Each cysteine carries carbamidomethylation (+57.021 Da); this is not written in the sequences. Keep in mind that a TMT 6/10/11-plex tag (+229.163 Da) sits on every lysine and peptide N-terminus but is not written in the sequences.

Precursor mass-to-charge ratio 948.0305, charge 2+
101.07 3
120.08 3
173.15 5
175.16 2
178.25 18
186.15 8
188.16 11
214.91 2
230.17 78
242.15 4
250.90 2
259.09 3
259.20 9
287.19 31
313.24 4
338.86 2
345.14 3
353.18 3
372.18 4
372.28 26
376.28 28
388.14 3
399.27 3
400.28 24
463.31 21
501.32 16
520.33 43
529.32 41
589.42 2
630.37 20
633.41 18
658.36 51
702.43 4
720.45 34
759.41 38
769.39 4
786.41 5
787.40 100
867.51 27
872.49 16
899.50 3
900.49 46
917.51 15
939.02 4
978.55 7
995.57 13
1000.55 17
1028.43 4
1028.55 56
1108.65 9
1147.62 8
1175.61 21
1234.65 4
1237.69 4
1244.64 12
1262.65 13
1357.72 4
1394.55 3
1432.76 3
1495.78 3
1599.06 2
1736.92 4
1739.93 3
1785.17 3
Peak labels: Q immonium at 101.07, F immonium at 120.08, cleaved tag at 230.17, LQ internal at 242.15, EE internal at 259.09, a1+ at 259.20, b1+ at 287.19, LEE internal at 372.18, a2+ at 372.28, y1+ at 376.28, EEE internal at 388.14, b2+ at 400.28, y2+ at 463.31, a3+ at 501.32, y3+ at 520.33, b3+ at 529.32, a4+ at 630.37, y4+ at 633.41, b4+ at 658.36, y5-H2O+ at 702.43, y5+ at 720.45, a5+ at 759.41, b5-H2O+ at 769.39, b5+ at 787.40, y6+ at 867.51, a6+ at 872.49, b6+ at 900.49, p-H2O++ at 939.02, y7-NH3+ at 978.55, y7+ at 995.57, a7+ at 1000.55, b7+ at 1028.55, y8+ at 1108.65, a8+ at 1147.62, b8+ at 1175.61, a9+ at 1234.65, y9+ at 1237.69, b9-H2O+ at 1244.64, b9+ at 1262.65, b10-H2O+ at 1357.72, b11+ at 1432.76, y11+ at 1495.78
Match: GLEEELQFSLGSK (0.99)
Formula: C79[13C]8H141N17[15N]2O27
Explained intensity: 89%
Cleavages seen: 12 of 12
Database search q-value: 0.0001
Precursor neutral mass: 1894.046 Da
Stretches of unproven order: none

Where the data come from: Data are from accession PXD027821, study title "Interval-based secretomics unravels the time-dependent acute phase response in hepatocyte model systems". Organism: Homo sapiens. The sample: material: secretome (cell culture supernatant). Cleaved with trypsin. Spectra were acquired on Q Exactive.